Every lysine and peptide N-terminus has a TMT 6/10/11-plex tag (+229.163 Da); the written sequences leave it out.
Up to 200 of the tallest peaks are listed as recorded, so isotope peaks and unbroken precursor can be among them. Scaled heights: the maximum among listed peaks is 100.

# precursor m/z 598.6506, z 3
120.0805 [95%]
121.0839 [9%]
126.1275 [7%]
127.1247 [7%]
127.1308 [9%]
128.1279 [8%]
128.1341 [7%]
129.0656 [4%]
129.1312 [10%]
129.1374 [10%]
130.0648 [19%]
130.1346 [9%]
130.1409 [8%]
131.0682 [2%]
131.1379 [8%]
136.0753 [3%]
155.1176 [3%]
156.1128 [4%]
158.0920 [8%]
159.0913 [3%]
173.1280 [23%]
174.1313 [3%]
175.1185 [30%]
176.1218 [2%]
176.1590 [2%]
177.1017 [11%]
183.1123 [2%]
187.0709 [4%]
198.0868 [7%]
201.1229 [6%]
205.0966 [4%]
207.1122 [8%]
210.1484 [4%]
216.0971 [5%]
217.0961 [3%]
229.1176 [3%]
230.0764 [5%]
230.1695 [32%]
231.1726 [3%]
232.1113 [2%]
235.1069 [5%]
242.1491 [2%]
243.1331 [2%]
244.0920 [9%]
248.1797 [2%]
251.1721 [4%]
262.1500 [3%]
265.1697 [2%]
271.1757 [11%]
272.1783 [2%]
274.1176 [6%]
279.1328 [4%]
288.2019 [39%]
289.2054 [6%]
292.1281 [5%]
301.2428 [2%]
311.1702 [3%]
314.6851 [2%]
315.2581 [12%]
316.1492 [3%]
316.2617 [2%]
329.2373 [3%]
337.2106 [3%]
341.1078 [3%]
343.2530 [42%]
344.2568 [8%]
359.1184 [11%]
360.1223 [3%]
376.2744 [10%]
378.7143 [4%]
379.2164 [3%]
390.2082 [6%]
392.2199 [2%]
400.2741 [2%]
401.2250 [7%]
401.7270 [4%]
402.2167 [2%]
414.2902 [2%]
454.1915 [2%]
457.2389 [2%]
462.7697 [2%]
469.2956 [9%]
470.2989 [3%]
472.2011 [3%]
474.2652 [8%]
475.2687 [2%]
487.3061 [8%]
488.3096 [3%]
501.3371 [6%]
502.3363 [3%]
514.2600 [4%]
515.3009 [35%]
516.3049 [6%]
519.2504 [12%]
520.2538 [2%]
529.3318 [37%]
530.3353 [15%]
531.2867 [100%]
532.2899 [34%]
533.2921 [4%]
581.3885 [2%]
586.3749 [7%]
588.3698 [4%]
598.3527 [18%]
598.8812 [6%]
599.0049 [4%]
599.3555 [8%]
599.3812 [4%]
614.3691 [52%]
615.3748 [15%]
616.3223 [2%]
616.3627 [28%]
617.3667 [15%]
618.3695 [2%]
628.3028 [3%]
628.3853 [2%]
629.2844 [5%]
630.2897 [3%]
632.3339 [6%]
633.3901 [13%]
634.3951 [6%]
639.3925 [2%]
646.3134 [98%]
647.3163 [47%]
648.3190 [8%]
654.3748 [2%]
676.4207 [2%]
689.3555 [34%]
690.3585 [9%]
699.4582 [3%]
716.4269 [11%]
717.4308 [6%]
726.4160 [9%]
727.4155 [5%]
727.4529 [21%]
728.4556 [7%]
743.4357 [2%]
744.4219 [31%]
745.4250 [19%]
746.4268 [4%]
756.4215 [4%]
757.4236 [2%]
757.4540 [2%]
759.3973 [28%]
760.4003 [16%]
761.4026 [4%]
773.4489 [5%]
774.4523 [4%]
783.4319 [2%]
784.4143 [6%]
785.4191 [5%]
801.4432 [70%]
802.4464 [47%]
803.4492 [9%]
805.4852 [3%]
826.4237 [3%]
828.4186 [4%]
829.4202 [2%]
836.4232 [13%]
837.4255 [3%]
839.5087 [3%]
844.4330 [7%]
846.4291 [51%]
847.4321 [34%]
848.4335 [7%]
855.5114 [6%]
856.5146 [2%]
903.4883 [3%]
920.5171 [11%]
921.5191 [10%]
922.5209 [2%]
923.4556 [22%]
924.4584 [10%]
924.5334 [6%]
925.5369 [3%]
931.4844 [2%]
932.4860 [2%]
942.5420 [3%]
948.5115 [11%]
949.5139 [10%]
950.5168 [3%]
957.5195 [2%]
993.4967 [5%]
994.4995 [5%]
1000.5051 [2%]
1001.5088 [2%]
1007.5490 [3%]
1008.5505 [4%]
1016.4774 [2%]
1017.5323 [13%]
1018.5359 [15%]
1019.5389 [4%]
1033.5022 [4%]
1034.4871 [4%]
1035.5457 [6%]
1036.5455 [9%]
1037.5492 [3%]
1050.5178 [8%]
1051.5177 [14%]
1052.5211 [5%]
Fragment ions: y1 at 175.1185 | y2 at 288.2019 | y4 at 474.2652 | y5 at 531.2867 | y6 at 646.3134 | y7 at 759.3973 | y8 at 846.4291 | y9 at 993.4967 | y10 at 1050.5178 | b1 at 343.2530 | b2 at 529.3318 | b3 at 616.3627 | b4 at 744.4219 | b5 at 801.4432 | b6 at 948.5115 | b7 at 1035.5457 | y1-NH3 at 158.0920 | y2-NH3 at 271.1757 | y4-NH3 at 457.2389 | y5-NH3 at 514.2600 | y6-H2O at 628.3028 | y6-NH3 at 629.2844 | y8-H2O at 828.4186 | b4-H2O at 726.4160 | b5-H2O at 783.4319 | b5-NH3 at 784.4143 | b6-NH3 at 931.4844 | b7-H2O at 1017.5323 | a1 at 315.2581 | a2 at 501.3371 | a3 at 588.3698 | a4 at 716.4269 | a5 at 773.4489 | a6 at 920.5171 | a7 at 1007.5490 | internal-SI-CO at 173.1280 | internal-GF-CO at 177.1017 | internal-SI-H2O at 183.1123 | internal-GE at 187.0709 | internal-SQ-H2O at 198.0868 | internal-SI at 201.1229 | internal-GF at 205.0966 | internal-FS-CO at 207.1122 | internal-SQ at 216.0971 | internal-FS-H2O at 217.0961 | internal-ID at 229.1176 | internal-DGG at 230.0764 | internal-FS at 235.1069 | internal-EL at 243.1331 | internal-GGE at 244.0920 | internal-WS at 274.1176 | internal-GFS at 292.1281 | internal-SID at 316.1492 | internal-DGGE at 359.1184 | imm. F at 120.0805 | imm. W at 159.0913 | whole tag at 230.1695 | tag reporter at 126.1275 | tag reporter at 127.1247 | tag reporter at 127.1308 | tag reporter at 128.1279 | tag reporter at 128.1341 | tag reporter at 129.1312 | tag reporter at 129.1374 | tag reporter at 130.1346 | tag reporter at 130.1409 | tag reporter at 131.1379 | imm. F+i at 121.0839 | internal-SI-CO+i at 174.1313 | y1+i at 176.1218 | whole tag+i at 231.1726 | y2-NH3+i at 272.1783 | y2+i at 289.2054 | a1+i at 316.2617 | b1+i at 344.2568 | internal-DGGE+i at 360.1223 | y4+i at 475.2687 | a2+i at 502.3363 | b2+i at 530.3353 | y5+i at 532.2899 | y5+2i at 533.2921 | b3+i at 617.3667 | b3+2i at 618.3695 | y6-NH3+i at 630.2897 | y6+i at 647.3163 | y6+2i at 648.3190 | a4+i at 717.4308 | b4-H2O+i at 727.4155 | b4+i at 745.4250 | b4+2i at 746.4268 | y7+i at 760.4003 | y7+2i at 761.4026 | a5+i at 774.4523 | b5-NH3+i at 785.4191 | b5+i at 802.4464 | b5+2i at 803.4492 | y8-H2O+i at 829.4202 | y8+i at 847.4321 | y8+2i at 848.4335 | a6+i at 921.5191 | a6+2i at 922.5209 | b6-NH3+i at 932.4860 | b6+i at 949.5139 | b6+2i at 950.5168 | y9+i at 994.4995 | b7-H2O+i at 1018.5359 | b7-H2O+2i at 1019.5389
Assignment: LWSQGFSIDGGELR
Probability: 0.99
Lower-ranked matches: none in contention
Modified residues: only the fixed ones
Theoretical neutral mass: 1792.9311 Da
Taxon: Drosophila melanogaster
Order taken from the database: G11-E12

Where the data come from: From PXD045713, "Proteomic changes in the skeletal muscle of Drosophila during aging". The sample was prepared from Drosophila melanogaster. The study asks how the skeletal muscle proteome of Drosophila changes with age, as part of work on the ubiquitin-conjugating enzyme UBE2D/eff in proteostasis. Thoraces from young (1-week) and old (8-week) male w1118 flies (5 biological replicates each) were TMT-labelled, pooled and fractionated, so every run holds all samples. Sample details: run type: fraction series; strain: w1118; material: thorax (skeletal muscle), male; mixed conditions: age 1 week and 8 weeks; fraction: 5. Proteins were cut into peptides with trypsin. MS2 spectra: HCD, acquired on Orbitrap Fusion.